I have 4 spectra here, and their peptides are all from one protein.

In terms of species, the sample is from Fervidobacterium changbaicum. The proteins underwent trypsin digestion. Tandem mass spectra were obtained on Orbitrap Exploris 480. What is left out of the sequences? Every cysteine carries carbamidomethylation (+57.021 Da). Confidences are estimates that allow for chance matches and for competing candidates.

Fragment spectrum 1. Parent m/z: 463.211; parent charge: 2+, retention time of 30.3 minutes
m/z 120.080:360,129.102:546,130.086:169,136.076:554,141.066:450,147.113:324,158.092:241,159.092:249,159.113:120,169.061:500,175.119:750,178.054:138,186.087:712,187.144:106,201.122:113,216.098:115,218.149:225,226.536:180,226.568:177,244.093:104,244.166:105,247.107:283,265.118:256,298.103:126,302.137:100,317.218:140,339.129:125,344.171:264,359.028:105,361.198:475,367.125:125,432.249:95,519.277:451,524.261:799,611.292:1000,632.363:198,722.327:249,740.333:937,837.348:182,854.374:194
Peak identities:
* 175.119 = y1 +R
* 361.198 = y2 +W
* 524.261 = y3 +Y
* 611.292 = y4 +S
* 740.333 = y5 +E
* 854.374 = y6 +N
* 186.087 = b2 +AN
* 344.171 = y2-17
* 722.327 = y5-18
* 837.348 = y6-17
* 169.061 = b2-17
* 298.103 = b3-17
* 158.092 = a2
* 216.098 = internal NE-28
* 244.093 = internal NE
* 136.076 = imm(Y)
* 159.092 = imm(W)
Candidates: {"ANESYWR": "99%"}

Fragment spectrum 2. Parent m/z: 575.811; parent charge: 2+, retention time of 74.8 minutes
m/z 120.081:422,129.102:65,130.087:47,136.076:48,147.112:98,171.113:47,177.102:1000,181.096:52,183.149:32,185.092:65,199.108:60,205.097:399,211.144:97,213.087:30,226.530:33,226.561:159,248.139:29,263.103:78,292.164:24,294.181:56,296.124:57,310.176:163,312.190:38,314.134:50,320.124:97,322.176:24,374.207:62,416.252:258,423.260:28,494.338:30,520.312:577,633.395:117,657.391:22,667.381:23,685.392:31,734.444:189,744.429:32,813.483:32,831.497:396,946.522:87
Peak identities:
* 147.112 = y1 +K
* 310.176 = y2 +Y
* 423.260 = y3 +L
* 520.312 = y4 +P
* 633.395 = y5 +L
* 734.444 = y6 +T
* 831.497 = y7 +P
* 416.252 = y7^2
* 946.522 = y8 +D
* 205.097 = b2 +GF
* 320.124 = b3 +D
* 129.102 = y1-18
* 130.087 = y1-17
* 292.164 = y2-18
* 813.483 = y7-18
* 177.102 = a2
* 171.113 = internal PT-28
* 181.096 = internal PT-18
* 183.149 = internal LP-28
* 185.092 = internal DP-28
* 199.108 = internal PT
* 211.144 = internal LP
* 213.087 = internal DP
* 263.103 = internal FD
* 294.181 = internal PTL-18
* 296.124 = internal DPT-18
* 312.190 = internal PTL
* 314.134 = internal DPT
* 374.207 = internal PLY
* 685.392 = internal PTLPLY
* 120.081 = imm(F)
* 136.076 = imm(Y)
Candidates: {"GFDPTLPLYK": "99%"}

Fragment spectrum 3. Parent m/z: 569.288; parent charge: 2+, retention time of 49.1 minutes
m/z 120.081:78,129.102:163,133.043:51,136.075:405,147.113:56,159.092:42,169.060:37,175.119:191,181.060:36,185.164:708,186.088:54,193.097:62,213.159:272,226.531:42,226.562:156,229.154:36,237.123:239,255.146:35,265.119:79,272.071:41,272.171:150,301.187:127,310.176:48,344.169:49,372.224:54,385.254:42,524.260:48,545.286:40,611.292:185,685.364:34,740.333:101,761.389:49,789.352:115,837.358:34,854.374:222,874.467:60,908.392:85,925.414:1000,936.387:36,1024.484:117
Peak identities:
* 175.119 = y1 +R
* 524.260 = y3 +YW
* 611.292 = y4 +S
* 740.333 = y5 +E
* 854.374 = y6 +N
* 925.414 = y7 +A
* 1024.484 = y8 +V
* 213.159 = b2 +LV
* 344.169 = y2-17
* 837.358 = y6-17
* 908.392 = y7-17
* 185.164 = a2
* 186.088 = internal AN
* 136.075 = imm(Y)
* 159.092 = imm(W)
Candidates: {"LVANESYWR": "99%"}

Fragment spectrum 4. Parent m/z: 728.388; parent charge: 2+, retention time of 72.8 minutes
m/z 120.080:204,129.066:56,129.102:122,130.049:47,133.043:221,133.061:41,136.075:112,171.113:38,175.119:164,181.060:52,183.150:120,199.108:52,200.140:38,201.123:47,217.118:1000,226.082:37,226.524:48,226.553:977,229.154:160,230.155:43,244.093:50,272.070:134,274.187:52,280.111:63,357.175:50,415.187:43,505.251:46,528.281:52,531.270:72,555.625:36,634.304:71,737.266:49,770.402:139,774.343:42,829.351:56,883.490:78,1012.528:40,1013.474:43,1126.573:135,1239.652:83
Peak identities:
* 217.118 = y2 +PT
* 415.187 = b4
* 528.281 = b5 +I
* 770.402 = b7 +EI
* 883.490 = b8 +I
* 1012.528 = b9 +E
* 1126.573 = b10 +N
* 1239.652 = b11 +I
* 199.108 = y2-18
* 357.175 = internal IEN
Candidates: {"GNKDIEIIENIPT": "99%"}

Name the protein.
ABC transporter substrate-binding protein (CBS1_09695, A0ABX5QTY2).

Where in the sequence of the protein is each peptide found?
LVANESYWR (272-280), ANESYWR (274-280), GNKDIEIIENIPT (323-335), GFDPTLPLYK (409-418).

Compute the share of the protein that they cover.
32/616 residues (5%).